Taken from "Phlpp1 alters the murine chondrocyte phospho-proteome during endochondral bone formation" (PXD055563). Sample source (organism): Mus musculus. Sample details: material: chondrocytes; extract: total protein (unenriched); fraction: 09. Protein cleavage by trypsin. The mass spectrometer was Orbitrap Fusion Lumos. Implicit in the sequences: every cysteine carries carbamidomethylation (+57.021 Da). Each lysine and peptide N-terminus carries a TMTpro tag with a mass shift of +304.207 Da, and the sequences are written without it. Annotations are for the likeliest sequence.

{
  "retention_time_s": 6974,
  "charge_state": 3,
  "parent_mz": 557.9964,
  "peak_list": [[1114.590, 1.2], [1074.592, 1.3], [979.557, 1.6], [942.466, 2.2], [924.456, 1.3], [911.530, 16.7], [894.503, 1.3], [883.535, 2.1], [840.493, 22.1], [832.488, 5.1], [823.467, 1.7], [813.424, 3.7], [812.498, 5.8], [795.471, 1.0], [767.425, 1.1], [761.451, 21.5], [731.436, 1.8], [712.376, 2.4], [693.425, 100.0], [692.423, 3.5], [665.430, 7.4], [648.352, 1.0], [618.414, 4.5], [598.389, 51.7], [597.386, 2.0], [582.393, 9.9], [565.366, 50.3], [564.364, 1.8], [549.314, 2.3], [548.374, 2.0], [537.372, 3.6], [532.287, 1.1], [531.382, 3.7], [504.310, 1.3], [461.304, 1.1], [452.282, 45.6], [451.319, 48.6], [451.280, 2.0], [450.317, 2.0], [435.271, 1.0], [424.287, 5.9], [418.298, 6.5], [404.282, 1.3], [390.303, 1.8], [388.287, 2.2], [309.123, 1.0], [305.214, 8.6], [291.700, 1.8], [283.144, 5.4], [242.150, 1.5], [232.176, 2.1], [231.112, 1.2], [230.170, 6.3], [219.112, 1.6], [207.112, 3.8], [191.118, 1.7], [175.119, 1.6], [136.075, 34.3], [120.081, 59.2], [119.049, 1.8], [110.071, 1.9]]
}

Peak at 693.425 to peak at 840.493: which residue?
Difference 147.068, in line with phenylalanine (F) (residue mass 147.068).

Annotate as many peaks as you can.
451.319 = y1, 598.389 = y2, 761.451 = y3, 832.488 = y4, 979.557 = y5, 452.282 = b1, 565.366 = b2, 693.425 = b3, 840.493 = b4, 911.530 = b5, 1074.592 = b6, 823.467 = b4-NH3, 894.503 = b5-NH3, 424.287 = a1, 537.372 = a2, 665.430 = a3, 812.498 = a4, 883.535 = a5, 191.118 = int FA-CO, 219.112 = int FA, 242.150 = int LQ, 120.081 = F immonium, 136.075 = Y immonium, 305.214 = whole tag

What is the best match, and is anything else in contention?
FLQFAYFK (very high, 99%)